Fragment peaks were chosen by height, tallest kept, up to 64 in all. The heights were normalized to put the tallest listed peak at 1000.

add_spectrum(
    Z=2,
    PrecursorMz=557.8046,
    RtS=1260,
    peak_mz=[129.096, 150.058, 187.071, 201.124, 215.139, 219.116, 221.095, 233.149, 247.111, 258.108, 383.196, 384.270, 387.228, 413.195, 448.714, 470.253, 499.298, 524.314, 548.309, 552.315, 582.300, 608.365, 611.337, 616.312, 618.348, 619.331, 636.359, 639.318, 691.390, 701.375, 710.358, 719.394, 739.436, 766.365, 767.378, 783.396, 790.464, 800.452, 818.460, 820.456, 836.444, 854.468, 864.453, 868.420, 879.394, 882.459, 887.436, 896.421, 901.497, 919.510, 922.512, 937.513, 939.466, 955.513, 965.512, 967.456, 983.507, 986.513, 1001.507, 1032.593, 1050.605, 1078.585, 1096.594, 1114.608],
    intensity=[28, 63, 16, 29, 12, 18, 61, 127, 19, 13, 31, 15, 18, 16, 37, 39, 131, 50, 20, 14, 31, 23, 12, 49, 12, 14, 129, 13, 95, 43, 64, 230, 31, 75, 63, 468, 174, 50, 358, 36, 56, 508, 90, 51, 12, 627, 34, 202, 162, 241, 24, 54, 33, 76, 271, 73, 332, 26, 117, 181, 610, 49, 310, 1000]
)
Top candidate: KVRDHM(ox)VTL
Confidence in the match: secure
PTMs: oxidation on M6
Formula: C47H83N15O14S
Calculated mass: 1113.5965 Da
Share of listed intensity explained: 59%
Bond coverage: 8 of 8
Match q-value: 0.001
From protein: SANT and BTB domain regulator of class switch recombination (SANBR, Q6NSI8)
Location: 458-466
Species: Homo sapiens
Fragment annotation:
- y2-H2O, 215.14
- y2, 233.15
- b6-H2O^2+, 383.20
- b3, 384.27
- b4, 499.30
- y5-CH4SO, 552.32
- a5, 608.37
- y5, 616.31
- b5-H2O, 618.35
- b5-NH3, 619.33
- b5, 636.36
- b6-CH4SO, 719.39
- b6-NH3, 766.37
- b6, 783.40
- b7-CH4SO, 818.46
- a7, 854.47
- b7-H2O, 864.45
- b7, 882.46
- y7, 887.44
- b8-CH4SO, 919.51
- y8-CH4SO, 922.51
- a8, 955.51
- b8, 983.51
- y8, 986.51
- parent, 1114.61

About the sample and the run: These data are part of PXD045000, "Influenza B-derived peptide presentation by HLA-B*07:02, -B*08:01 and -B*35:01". Sampled organism(s): Homo sapiens. Sample conditions: strain: C1R.B*07:02; material: B-lymphoblastoid cells; genotype: transfected with HLA-B*07:02; treatment: uninfected; extract: HLA class I peptides immunopurified with W6/32 antibody; fraction: pool 5. Protease: none. The spectra were recorded on Q Exactive.